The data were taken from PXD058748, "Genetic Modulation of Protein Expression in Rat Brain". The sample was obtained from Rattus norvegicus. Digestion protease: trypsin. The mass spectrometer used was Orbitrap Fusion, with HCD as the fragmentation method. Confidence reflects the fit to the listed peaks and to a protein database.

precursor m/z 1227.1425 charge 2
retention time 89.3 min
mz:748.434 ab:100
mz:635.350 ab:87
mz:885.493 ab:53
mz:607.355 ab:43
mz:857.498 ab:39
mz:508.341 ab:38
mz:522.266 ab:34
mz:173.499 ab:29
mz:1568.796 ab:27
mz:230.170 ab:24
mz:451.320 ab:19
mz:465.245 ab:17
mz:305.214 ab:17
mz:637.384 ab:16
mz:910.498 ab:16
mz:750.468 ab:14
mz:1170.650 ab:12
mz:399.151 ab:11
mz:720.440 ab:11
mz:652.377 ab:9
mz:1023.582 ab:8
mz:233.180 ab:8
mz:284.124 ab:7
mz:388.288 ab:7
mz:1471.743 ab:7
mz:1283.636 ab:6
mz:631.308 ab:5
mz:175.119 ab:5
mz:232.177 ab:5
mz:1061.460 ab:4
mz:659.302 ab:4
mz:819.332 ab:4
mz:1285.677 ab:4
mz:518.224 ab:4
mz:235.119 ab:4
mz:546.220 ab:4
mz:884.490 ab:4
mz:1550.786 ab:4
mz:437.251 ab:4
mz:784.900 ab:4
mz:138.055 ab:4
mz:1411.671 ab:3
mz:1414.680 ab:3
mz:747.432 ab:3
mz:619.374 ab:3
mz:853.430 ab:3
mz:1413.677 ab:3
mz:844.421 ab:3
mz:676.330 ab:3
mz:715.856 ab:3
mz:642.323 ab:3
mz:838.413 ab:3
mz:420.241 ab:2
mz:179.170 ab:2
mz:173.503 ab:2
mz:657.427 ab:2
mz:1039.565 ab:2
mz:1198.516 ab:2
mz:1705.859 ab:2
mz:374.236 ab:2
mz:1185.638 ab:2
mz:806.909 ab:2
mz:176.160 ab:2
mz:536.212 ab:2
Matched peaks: y1+ +K[TMTpro] at 451.320, y2+ +G at 508.341, y3+ +E at 637.384, y4+ +L at 750.468, y5+ +C[Carbamidomethyl] at 910.498, y6+ +L at 1023.582, y7+ +F at 1170.650, y8+ +D at 1285.677, y10+ +GE at 1471.743, y11+ +P at 1568.796, y11++ at 784.900, y12+ +H at 1705.859, y12++ at 853.430, b1+ +[TMTpro]-C[Carbamidomethyl] at 465.245, b2+ +G at 522.266, b3+ +I at 635.350, b4+ +I at 748.434, b5+ +H at 885.493, b7+ +PG at 1039.565, b9+ +ED at 1283.636, b9++ at 642.323, b10++ +F at 715.856, y3-H2O+ at 619.374, y11-H2O+ at 1550.786, y12-H2O++ at 844.421, a1+ at 437.251, a3+ at 607.355, a4+ at 720.440, a5+ at 857.498, HP internal at 235.119, PGE internal at 284.124, PGED internal at 399.151, PGEDF internal at 546.220, PGEDFL internal at 659.302, cleaved tag at 305.214
Possible sequences:
1. [TMTpro]-C[Carbamidomethyl]GIIHPGEDFLC[Carbamidomethyl]LEGK[TMTpro]: 0.50
2. [TMTpro]-C[Carbamidomethyl]GILHPGEDFLC[Carbamidomethyl]LEGK[TMTpro]: 0.50
These differ only by I and L, which have the same mass.